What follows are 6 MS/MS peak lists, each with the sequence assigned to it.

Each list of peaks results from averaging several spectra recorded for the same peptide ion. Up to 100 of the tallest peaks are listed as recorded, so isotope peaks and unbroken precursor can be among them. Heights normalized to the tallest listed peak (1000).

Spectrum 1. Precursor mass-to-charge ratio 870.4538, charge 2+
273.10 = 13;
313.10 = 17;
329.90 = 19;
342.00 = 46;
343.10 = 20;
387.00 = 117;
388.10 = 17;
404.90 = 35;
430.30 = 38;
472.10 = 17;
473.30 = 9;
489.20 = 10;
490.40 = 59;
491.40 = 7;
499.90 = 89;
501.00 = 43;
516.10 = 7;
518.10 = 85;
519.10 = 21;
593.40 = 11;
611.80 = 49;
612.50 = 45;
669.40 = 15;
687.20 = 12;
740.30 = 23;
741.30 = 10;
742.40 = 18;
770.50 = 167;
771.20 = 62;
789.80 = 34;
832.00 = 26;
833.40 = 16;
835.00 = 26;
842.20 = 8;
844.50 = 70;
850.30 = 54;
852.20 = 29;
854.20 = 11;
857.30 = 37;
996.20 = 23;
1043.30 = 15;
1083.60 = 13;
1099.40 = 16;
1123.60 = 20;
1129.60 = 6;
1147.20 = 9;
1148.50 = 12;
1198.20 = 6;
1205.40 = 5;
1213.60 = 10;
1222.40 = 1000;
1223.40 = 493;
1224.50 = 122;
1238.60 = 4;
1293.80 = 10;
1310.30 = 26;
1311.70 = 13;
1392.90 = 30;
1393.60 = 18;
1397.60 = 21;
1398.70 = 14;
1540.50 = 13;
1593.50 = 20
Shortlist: {"SIFGIPEQQFYSPVK": 0.99}
Elemental formula: C83H122N18O23; Calculated mass: 1738.8930 Da; Bonds covered: 8 of 14
Peak assignments:
430.30 y4
740.30 y6
996.20 y8
1222.40 y10
611.80 y10++
770.50 y13++
404.90 b4
518.10 b5
1310.30 b11
1397.60 b12
1593.50 b14
850.30 y7-H2O
387.00 b4-H2O
499.90 b5-H2O
388.10 b4-H2O isotope
519.10 b5 isotope
741.30 y6 isotope
1223.40 y10 isotope
1398.70 b12 isotope

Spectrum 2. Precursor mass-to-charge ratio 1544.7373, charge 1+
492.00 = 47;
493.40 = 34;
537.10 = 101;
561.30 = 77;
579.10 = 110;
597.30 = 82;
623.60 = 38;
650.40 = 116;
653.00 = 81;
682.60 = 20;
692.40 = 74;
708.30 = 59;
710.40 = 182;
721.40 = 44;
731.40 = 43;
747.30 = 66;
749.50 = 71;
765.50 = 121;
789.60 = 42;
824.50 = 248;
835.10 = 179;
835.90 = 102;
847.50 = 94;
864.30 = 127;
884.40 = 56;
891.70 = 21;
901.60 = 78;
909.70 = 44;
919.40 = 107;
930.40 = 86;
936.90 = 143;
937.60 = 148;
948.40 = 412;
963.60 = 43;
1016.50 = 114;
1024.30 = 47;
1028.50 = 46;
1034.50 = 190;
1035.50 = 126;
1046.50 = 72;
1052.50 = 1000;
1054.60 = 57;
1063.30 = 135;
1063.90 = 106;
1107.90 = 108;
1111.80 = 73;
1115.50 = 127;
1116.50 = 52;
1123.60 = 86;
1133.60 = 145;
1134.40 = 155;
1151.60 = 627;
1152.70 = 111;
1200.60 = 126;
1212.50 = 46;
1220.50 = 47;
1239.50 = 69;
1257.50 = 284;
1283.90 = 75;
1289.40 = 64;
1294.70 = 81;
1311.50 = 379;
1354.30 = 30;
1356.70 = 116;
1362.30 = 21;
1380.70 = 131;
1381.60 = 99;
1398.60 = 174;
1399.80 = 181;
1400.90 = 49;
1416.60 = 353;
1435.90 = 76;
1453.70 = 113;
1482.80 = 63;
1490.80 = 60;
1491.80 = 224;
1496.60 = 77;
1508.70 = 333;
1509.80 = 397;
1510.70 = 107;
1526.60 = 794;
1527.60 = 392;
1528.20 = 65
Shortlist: {"STVGHDLNLDVC(cam)SK": 0.99}
Elemental formula: C63H105N19O24S; Calculated mass: 1543.7301 Da; Bonds covered: 12 of 13
Peak assignments:
948.40 y8
1063.30 y9
1200.60 y10
1257.50 y11
1356.70 y12
597.30 b6
710.40 b7
824.50 b8
937.60 b9
1052.50 b10
1151.60 b11
1311.50 b12
1398.60 b13
930.40 y8-H2O
919.40 b9-H2O
1034.50 b10-H2O
1133.60 b11-H2O
1380.70 b13-H2O
1123.60 a11
1526.60 parent-H2O
1035.50 b10-H2O isotope
1152.70 b11 isotope
1381.60 b13-H2O isotope

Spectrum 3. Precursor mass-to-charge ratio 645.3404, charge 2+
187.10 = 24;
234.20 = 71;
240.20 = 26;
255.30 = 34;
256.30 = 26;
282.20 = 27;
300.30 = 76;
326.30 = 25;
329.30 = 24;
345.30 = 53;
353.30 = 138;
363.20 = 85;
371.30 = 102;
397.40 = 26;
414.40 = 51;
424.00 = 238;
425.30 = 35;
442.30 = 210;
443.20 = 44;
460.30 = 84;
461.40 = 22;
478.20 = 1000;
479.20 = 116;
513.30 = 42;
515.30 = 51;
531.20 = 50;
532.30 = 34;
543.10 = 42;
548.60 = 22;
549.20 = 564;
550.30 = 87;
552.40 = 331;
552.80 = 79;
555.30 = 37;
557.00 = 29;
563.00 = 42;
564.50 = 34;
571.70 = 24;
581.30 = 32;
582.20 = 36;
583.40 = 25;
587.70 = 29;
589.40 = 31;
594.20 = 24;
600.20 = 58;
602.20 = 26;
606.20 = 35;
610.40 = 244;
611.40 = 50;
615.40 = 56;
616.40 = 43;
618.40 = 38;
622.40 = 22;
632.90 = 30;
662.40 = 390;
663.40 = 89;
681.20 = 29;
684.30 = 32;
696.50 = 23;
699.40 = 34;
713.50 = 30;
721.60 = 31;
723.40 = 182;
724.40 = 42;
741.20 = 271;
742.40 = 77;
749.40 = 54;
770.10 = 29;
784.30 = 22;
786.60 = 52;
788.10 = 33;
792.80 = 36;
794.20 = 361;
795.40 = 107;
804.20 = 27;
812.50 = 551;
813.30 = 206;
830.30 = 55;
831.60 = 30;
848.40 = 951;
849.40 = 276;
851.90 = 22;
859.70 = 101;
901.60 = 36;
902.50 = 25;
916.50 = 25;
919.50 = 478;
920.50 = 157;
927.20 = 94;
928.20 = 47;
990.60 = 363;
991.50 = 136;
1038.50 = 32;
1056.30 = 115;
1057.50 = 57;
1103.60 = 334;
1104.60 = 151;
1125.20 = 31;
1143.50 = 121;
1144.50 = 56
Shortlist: {"SVLAAWIADESK": 0.99}
Elemental formula: C58H92N14O19; Calculated mass: 1288.6663 Da; Bonds covered: 10 of 11
Peak assignments:
234.20 y2
363.20 y3
478.20 y4
549.20 y5
662.40 y6
848.40 y7
919.50 y8
990.60 y9
1103.60 y10
552.40 y10++
187.10 b2
300.30 b3
371.30 b4
442.30 b5
812.50 b8
1143.50 b11
531.20 y5-H2O
282.20 b3-H2O
353.30 b4-H2O
610.40 b6-H2O
723.40 b7-H2O
1038.50 b10-H2O
460.30 y8++ or y4-H2O
443.20 b5 isotope
479.20 y4 isotope
550.30 y5 isotope
611.40 b6-H2O isotope
663.40 y6 isotope
724.40 b7-H2O isotope
849.40 y7 isotope
920.50 y8 isotope
991.50 y9 isotope
1104.60 y10 isotope
1144.50 b11 isotope

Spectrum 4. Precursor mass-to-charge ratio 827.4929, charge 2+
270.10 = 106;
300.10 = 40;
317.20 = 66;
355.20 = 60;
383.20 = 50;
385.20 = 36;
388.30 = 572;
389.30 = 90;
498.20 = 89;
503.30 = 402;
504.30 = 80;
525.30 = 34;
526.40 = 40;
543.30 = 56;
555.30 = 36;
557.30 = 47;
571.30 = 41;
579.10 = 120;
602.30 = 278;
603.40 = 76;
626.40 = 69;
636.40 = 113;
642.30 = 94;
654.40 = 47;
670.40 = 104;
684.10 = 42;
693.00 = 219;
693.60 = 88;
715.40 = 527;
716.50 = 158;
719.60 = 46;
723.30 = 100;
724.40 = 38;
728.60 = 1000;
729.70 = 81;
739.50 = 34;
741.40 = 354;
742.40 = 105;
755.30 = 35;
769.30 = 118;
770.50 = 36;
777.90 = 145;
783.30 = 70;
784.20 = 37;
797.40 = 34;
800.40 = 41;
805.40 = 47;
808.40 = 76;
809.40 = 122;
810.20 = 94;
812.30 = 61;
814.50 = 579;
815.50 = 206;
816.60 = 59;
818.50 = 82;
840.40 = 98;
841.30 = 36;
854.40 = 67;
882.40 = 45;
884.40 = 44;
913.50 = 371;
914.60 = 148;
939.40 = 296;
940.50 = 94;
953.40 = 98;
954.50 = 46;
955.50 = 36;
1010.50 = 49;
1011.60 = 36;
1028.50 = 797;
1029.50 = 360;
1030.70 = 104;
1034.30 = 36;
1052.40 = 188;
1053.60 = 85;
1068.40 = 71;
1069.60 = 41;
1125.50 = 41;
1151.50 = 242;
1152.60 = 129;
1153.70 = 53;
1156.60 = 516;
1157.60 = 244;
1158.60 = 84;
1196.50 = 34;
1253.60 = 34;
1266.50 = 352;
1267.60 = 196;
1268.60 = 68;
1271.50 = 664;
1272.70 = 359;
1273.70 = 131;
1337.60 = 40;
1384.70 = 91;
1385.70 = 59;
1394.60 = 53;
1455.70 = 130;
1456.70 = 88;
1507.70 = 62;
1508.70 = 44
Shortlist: {"VVAIDKDVVLVDAGLK": 0.99}
Elemental formula: C75H132N18O23; Calculated mass: 1652.9713 Da; Bonds covered: 15 of 15
Peak assignments:
317.20 y3
388.30 y4
503.30 y5
602.30 y6
715.40 y7
814.50 y8
913.50 y9
1028.50 y10
1156.60 y11
579.10 y11++
1271.50 y12
636.40 y12++
1384.70 y13
693.00 y13++
1455.70 y14
728.60 y14++
777.90 y15++
270.10 b3
383.20 b4
498.20 b5
626.40 b6
741.40 b7
840.40 b8
939.40 b9
1052.40 b10
1151.50 b11
1266.50 b12
1337.60 b13
1394.60 b14
1507.70 b15
300.10 y3-NH3
797.40 y8-NH3
1010.50 y10-H2O
1253.60 y12-H2O
723.30 b7-H2O
355.20 a4
818.50 parent-H2O++
389.30 y4 isotope
504.30 y5 isotope
603.40 y6 isotope
716.50 y7 isotope
742.40 b7 isotope
815.50 y8 isotope
841.30 b8 isotope
914.60 y9 isotope
940.50 b9 isotope
1029.50 y10 isotope
1053.60 b10 isotope
1152.60 b11 isotope
1157.60 y11 isotope
1267.60 b12 isotope
1272.70 y12 isotope
1385.70 y13 isotope
1456.70 y14 isotope
1508.70 b15 isotope

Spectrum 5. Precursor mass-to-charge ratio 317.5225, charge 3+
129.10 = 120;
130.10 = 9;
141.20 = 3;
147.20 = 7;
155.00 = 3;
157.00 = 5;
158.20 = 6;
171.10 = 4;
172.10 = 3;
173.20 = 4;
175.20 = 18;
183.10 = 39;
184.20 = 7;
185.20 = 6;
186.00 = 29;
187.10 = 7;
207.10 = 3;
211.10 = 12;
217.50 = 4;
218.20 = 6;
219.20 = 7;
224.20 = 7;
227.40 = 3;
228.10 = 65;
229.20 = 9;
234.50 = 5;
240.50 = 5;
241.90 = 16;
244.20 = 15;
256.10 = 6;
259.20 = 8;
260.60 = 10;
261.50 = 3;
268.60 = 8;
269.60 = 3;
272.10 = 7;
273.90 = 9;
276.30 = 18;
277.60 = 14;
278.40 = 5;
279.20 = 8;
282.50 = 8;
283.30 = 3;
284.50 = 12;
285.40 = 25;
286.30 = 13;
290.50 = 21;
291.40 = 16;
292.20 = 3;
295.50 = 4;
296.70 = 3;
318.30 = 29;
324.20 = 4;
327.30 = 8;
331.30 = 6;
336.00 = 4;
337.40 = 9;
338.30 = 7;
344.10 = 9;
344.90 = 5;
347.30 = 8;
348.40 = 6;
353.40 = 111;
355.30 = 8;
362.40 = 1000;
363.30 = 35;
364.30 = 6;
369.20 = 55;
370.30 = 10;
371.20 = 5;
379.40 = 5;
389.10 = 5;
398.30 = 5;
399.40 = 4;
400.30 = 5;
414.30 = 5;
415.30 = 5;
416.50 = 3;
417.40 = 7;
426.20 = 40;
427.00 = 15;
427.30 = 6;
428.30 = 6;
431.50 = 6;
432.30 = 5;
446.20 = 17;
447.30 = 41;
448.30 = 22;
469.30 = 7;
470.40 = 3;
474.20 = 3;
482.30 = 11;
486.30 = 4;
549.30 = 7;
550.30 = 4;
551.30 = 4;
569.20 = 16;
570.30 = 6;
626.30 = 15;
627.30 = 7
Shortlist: {"VKPGSLGHR": 0.99}
Elemental formula: C41H71N15O11; Calculated mass: 949.5457 Da; Bonds covered: 4 of 8
Peak assignments:
369.20 y3
285.40 y5++
362.40 y7++
426.20 y8++
228.10 b2
353.40 y7-H2O++
370.30 y3 isotope

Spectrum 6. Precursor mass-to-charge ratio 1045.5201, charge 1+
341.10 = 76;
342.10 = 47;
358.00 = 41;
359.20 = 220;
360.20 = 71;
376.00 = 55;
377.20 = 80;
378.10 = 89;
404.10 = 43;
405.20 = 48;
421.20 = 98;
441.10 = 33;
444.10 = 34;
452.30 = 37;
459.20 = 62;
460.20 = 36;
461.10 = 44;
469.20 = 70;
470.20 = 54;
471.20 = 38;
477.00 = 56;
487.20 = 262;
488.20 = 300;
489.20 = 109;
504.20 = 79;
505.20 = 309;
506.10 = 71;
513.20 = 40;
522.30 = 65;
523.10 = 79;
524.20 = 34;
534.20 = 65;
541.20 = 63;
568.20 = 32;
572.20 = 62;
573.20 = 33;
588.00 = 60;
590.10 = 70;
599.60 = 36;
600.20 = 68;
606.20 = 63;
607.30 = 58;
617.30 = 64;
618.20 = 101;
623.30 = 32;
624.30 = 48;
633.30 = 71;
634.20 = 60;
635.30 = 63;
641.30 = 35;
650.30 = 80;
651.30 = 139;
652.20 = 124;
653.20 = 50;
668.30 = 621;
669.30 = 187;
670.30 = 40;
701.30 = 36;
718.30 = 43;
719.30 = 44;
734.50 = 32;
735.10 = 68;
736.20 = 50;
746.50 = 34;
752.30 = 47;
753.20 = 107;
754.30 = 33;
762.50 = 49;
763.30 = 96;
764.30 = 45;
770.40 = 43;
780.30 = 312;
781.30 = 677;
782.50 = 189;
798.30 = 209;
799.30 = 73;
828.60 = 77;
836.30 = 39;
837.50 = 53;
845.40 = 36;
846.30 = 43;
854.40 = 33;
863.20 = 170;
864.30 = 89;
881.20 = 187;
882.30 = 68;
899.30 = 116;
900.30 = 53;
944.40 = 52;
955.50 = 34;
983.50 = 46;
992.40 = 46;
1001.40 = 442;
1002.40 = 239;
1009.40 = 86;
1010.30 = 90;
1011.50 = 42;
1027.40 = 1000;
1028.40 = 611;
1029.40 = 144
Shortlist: {"TYLYQETK": 0.99}
Elemental formula: C48H72N10O16; Calculated mass: 1044.5128 Da; Bonds covered: 6 of 7
Peak assignments:
377.20 y3
505.20 y4
668.30 y5
781.30 y6
378.10 b3
798.30 b6
899.30 b7
359.20 y3-H2O
487.20 y4-H2O
488.20 y4-NH3
650.30 y5-H2O
763.30 y6-H2O
651.30 b5-H2O
780.30 b6-H2O
1027.40 parent-H2O
360.20 y3-H2O isotope
489.20 y4-NH3 isotope
506.10 y4 isotope
764.30 y6-H2O isotope
799.30 b6 isotope
900.30 b7 isotope

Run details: The specimen is from Escherichia coli. Fragmentation: CID. Fragment m/z values are accurate only to about 0.5.